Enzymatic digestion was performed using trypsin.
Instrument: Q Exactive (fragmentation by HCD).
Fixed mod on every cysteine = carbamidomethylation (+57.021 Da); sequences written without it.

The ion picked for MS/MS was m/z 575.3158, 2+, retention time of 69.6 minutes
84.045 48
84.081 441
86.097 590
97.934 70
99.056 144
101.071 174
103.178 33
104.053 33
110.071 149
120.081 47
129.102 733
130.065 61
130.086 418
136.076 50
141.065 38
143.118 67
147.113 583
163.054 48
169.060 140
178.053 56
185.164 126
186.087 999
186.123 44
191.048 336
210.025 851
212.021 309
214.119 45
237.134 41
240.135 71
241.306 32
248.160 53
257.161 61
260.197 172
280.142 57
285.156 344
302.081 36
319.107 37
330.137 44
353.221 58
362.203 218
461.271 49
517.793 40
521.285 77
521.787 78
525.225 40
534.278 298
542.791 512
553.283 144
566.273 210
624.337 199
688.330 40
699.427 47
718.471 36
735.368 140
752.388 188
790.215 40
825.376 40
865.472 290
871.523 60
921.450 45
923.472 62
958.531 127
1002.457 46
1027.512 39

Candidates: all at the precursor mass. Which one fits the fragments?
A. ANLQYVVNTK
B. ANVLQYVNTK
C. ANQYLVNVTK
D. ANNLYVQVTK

Answer: B

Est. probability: 99%
Peak labels:
84.045	imm(Q-NH3)
84.081	imm(K-NH3)
86.097	imm(L/I)
101.071	imm(Q)
129.102	y1-H2O
130.086	y1-NH3
136.076	imm(Y)
147.113	y1
169.060	b2-NH3
186.087	b2
186.123	NV-CO internal
214.119	NV internal
248.160	y2
257.161	a3
285.156	b3
362.203	y3
461.271	y4
624.337	y5
735.368	y6-NH3
752.388	y6
865.472	y7